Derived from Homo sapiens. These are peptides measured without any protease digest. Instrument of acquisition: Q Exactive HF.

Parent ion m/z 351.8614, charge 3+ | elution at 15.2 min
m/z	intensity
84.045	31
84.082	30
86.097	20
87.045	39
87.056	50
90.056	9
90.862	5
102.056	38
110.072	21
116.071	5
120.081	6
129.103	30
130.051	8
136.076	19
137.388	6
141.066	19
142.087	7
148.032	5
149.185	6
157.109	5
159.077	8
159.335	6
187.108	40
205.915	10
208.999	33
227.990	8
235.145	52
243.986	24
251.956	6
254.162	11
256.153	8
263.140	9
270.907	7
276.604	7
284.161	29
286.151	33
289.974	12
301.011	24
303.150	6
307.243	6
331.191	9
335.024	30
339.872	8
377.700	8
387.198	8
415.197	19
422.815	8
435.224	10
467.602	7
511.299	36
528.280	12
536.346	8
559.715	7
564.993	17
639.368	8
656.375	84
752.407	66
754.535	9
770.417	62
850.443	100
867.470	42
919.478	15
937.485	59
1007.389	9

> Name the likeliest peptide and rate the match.
REIEKNPPA [secure]

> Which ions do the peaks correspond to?
immonium E-H2O	84.045
immonium K-NH3	84.082
immonium L/I	86.097
immonium N	87.056
y1	90.056
immonium E	102.056
y2	187.108
y3	284.161
b2	286.151
b4	528.280
b5	656.375
b6-H2O	752.407
b6	770.417
b7-NH3	850.443
b7	867.470